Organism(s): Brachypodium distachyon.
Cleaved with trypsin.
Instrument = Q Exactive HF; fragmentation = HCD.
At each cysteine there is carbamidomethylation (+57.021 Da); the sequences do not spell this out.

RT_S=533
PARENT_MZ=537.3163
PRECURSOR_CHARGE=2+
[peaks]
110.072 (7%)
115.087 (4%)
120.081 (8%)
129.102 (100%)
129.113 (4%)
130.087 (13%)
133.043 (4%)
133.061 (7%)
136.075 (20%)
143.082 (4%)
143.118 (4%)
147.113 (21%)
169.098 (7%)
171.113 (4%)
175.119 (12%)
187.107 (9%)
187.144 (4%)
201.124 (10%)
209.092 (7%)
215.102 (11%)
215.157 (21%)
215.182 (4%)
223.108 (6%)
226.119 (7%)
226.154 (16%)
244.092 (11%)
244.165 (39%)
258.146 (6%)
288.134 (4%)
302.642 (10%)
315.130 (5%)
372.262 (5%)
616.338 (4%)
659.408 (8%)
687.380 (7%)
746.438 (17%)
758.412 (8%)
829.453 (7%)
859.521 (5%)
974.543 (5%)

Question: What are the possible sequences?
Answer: VDISGVKVEK
Match confidence: firm
Alternatives: none in contention

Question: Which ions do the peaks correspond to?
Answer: {"129.102": "y1-H2O+", "147.113": "y1+", "746.438": "y7+", "130.087": "y1-NH3+", "215.102": "b2+", "187.107": "a2+", "659.408": "y6+", "258.146": "y2-H2O+", "859.521": "y8+", "974.543": "y9+"}